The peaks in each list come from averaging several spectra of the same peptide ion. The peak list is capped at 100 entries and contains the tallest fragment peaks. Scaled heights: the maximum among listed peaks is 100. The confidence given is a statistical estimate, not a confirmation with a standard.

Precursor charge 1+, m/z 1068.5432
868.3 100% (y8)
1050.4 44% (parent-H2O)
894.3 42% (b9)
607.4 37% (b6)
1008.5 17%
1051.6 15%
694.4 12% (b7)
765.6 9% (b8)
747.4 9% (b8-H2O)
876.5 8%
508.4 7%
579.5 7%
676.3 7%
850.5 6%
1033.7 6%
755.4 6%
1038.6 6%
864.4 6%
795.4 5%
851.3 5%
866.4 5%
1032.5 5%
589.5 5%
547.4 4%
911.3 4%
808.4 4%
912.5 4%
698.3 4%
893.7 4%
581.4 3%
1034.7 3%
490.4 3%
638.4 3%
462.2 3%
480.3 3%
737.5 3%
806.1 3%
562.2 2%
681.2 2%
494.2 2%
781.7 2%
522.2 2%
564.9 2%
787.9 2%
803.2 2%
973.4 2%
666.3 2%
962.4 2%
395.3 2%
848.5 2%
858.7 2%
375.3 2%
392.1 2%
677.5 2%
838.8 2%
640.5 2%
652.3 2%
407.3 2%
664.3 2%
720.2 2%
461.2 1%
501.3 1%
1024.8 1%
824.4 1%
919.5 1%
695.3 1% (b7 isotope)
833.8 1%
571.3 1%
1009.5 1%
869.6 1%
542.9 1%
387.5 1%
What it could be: {"AEIGHVSAER": "99%"}
Modifications: none
Theoretical neutral mass: 1067.5360 Da
Bonds covered: 5 of 9
Protein match: Glucokinase (glk, P0A6V8)
Protein positions: 179-188
Order not fixed by the main ion series: A1-E2, I3-V6

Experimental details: This one is from Escherichia coli. Precursors were fragmented using CID. MS2 resolution: low (0.5 m/z tolerance).